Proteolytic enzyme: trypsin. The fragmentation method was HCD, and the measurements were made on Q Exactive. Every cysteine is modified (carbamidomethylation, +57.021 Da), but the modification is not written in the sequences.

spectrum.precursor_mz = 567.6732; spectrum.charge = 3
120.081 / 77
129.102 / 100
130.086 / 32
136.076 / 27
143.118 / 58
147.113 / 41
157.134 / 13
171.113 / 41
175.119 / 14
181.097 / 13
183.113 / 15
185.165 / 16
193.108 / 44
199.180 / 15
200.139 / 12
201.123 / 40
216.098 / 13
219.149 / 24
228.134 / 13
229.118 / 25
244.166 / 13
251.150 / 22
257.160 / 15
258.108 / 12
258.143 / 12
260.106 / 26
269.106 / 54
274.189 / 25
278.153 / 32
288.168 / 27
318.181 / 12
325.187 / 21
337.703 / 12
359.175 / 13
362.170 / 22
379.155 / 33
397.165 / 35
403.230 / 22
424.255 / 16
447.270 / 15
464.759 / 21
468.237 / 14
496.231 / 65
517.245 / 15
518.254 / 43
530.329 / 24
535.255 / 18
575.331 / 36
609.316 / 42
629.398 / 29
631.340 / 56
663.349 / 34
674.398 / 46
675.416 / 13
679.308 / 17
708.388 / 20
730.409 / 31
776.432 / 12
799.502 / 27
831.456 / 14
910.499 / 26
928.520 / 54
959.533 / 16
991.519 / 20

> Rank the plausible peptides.
HIPVQVVEGIVAAIQK (99%)

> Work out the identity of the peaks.
129.102 y1-H2O
130.086 y1-NH3
147.113 y1
251.150 b2
257.160 y2-H2O
258.143 y2-NH3
288.168 b5++
325.187 int. PVQ
337.703 b6++
424.255 int. PVQV
447.270 b4
530.329 y5
575.331 b5
629.398 y6
674.398 b6
799.502 y8
959.533 b9

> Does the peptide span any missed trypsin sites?
Zero.